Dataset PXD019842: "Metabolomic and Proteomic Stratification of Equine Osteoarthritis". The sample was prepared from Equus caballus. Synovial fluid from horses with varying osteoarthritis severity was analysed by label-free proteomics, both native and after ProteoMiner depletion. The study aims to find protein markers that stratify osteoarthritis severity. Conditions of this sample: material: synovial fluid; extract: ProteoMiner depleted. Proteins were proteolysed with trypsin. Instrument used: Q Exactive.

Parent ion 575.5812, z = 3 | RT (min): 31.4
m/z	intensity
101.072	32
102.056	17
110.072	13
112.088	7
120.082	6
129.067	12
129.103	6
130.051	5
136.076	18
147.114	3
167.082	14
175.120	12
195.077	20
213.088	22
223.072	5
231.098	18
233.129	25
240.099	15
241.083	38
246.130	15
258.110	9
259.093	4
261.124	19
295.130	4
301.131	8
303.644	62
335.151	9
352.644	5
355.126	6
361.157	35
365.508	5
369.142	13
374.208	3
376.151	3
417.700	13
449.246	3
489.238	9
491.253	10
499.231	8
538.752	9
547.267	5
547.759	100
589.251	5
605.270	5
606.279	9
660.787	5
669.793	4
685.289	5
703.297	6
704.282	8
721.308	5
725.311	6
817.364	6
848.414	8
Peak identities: 175.12 (y1); 335.15 (y2); 491.25 (y3); 246.13 (y3++); 606.28 (y4); 303.64 (y4++); 721.31 (y5); 361.16 (y5++); 417.70 (y6++); 499.23 (y7++); 547.76 (y8++); 605.27 (y9++); 669.79 (y10++); 259.09 (b2); 589.25 (y4-NH3); 295.13 (y4-NH3++); 703.30 (y5-H2O); 704.28 (y5-NH3); 352.64 (y5-NH3++); 817.36 (y6-NH3); 538.75 (y8-H2O++); 660.79 (y10-H2O++); 725.31 (y11-NH3++); 241.08 (b2-H2O); 369.14 (b3-H2O); 102.06 (a1); 231.10 (a2); 213.09 (internal-DP); 233.13 (internal-PY-CO); 240.10 (internal-EQ-H2O); 258.11 (internal-EQ); 261.12 (internal-PY); 374.21 (internal-PYL); 376.15 (internal-DPY); 489.24 (internal-DPYL); 101.07 (imm. Q); 112.09 (imm. R-NH3); 136.08 (imm. Y)
Leading candidate: EEQEDPYLN[Deamidated]DRC[Carbamidomethyl]R [99%]
Modifications: deamidation on N9 and carbamidomethylation on C12; Molecular formula: C69H105N21O29S; Calculated mass: 1723.7108 Da; Precursor mass error: +6.4 ppm; Backbone bonds with an ion: 11 of 12; Source protein: Fibulin-1 (FBLN1, A0A3Q2GXX5); Position in protein: 171-183; Species: Equus caballus; Precursor neutral mass: 1723.722 Da; Stretches of unproven order: none